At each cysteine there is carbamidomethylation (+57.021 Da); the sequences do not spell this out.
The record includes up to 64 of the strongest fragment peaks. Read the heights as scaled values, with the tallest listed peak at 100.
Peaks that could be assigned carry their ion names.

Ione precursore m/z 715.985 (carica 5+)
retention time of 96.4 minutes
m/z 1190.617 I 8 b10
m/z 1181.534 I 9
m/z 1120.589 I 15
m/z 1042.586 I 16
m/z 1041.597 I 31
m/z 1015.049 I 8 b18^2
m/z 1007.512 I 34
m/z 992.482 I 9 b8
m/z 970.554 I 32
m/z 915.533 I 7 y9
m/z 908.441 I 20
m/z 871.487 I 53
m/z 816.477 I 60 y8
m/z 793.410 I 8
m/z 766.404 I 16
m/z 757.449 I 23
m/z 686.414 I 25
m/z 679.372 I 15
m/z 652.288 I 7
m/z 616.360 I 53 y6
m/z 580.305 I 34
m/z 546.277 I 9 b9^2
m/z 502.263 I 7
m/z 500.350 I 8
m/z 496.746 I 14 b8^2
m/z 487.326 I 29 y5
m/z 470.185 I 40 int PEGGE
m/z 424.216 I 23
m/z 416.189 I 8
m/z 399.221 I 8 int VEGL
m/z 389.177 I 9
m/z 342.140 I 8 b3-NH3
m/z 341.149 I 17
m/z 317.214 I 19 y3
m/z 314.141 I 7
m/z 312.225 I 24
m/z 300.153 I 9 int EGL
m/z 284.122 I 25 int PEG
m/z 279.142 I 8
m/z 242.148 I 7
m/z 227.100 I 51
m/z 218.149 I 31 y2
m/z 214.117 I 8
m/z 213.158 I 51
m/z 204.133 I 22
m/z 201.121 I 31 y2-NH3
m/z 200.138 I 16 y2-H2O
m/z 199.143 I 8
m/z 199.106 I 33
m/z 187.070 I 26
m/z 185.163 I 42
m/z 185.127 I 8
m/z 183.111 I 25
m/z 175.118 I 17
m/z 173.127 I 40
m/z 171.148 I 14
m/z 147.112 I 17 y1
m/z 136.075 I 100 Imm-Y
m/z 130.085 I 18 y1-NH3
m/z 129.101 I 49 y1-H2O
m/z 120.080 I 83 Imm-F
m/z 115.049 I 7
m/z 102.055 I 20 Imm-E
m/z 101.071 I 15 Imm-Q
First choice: NPFKTEFQVVNLDKLAALYPEGGEVTVEGLVAK
Estimated confidence: 90%
Not ruled out: -
Protein match: Large ribosomal subunit protein uL15 (rplO, P46787)
Position in protein: 72-104
Precursor neutral mass: 3574.889 Da
Order not fixed by the main ion series: N1-Q8, N11-L18, Y19-E24, T26-V27, G29-L30

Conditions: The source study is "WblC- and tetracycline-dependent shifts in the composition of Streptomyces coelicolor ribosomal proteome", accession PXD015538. The specimen is from Streptomyces coelicolor A3(2). Experimental condition: strain: A3(2); material: 70S ribosome fraction; genotype: wblC deletion mutant; treatment: tetracycline; dose: 0.25 µg/ml; time: 2 h. Protein cleavage by trypsin. The instrument was Q Exactive, and the fragmentation method was HCD.